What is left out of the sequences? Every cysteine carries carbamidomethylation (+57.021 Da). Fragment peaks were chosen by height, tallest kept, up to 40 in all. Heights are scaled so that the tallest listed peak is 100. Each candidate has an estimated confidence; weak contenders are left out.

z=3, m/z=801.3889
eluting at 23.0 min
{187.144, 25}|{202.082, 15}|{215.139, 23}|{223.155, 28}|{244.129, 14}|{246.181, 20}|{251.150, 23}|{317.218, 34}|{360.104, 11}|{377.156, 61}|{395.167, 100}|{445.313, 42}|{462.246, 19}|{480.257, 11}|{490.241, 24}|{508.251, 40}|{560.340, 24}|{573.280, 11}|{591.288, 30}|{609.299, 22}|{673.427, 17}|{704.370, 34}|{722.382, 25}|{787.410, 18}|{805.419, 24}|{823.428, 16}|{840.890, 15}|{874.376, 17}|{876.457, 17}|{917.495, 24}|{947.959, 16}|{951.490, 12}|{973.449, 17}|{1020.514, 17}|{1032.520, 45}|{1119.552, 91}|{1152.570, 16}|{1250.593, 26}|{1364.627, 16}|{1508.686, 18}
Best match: EQHITITAGSNMSDDEIDKAVK (99%)
Intensity explained: 92%
Backbone bonds with an ion: 17 of 21
Source protein: Chaperone protein DnaK (dnaK, C7GAI2)
Species: Roseburia intestinalis
Residues the ladder does not order: E1-H3, D15-E16, V21-K22
Ions assigned: b3+ (395.167) | y10+ (1119.552) | b3-H2O+ (377.156) | y9+ (1032.520) | y4+ (445.313) | b4+ (508.251) | b6-H2O+ (704.370) | y3+ (317.218) | b5-H2O+ (591.288) | HI-CO internal (223.155) | y11+ (1250.593) | b6+ (722.382) | IT-CO internal (187.144) | y5+ (560.340) | y8+ (917.495) | b4-H2O+ (490.241) | b7-H2O+ (805.419) | HI internal (251.150) | IT internal (215.139) | b5+ (609.299) | y2+ (246.181) | y14+ (1508.686) | b10-H2O+ (1020.514) | b8-H2O+ (876.457) | y6+ (673.427) | y12+ (1364.627) | b7+ (823.428) | b11+ (1152.570) | y18++ (947.959) | y16++ (840.890) | SN internal (202.082) | DK internal (244.129) | b9+ (951.490) | DDE internal (360.104) | a4+ (480.257)

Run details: Species of origin: Roseburia intestinalis L1-82. enzyme=trypsin. Fragmentation by HCD; spectra measured on Q Exactive.